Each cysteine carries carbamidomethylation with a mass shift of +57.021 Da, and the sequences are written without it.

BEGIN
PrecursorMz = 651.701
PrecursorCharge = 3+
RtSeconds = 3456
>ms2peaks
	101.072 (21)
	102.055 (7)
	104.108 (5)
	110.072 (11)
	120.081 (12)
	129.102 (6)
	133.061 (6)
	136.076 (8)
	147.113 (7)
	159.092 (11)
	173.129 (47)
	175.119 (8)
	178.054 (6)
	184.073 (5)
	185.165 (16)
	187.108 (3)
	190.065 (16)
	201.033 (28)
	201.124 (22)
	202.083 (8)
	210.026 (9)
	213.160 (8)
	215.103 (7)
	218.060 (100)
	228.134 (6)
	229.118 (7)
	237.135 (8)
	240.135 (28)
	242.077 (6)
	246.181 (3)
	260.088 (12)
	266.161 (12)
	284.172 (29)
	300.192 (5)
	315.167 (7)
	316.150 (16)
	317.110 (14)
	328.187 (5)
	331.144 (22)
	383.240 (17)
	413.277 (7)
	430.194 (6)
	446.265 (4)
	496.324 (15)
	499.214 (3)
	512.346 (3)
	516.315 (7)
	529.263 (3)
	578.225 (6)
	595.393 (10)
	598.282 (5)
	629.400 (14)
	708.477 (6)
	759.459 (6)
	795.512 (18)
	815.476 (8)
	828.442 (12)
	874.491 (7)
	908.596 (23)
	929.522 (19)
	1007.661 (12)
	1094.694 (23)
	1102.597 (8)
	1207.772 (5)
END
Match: GCIVDSNLSVLSLVIVHK
Assignment confidence: 0.99
Modified residues: only the fixed ones | Bonds covered: 13 of 17 | Precursor neutral mass: 1952.081 Da | Stretches of unproven order: G1-C2, V4-N7
Peak labels:
110.072,imm(H)
129.102,y1-H2O
147.113,y1
190.065,a2
218.060,b2
266.161,y2-H2O
284.172,y2
300.192,internal-LSV
315.167,internal-SNL
317.110,internal-DSN
328.187,internal-IVD
331.144,b3
383.240,y3
413.277,internal-LSVL
430.194,internal-DSNL
496.324,y4
595.393,y5
708.477,y6
795.512,y7
908.596,y8
1007.661,y9
1094.694,y10
1207.772,y11
Probably mixed in: SLDLDSIIAEVK/2 at m/z 651.86, with b2 201.124, y2 246.181, b3 316.150, y7 759.459, y8 874.491, y10 1102.597

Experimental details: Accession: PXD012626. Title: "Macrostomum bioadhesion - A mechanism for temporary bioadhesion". Sample from Macrostomum lignano. Experimental condition: strain: DV1; material: tail tissue; extract: deglycosylated. Proteolysis: trypsin. Mass spectrometer: Q Exactive. Fragmentation method: HCD.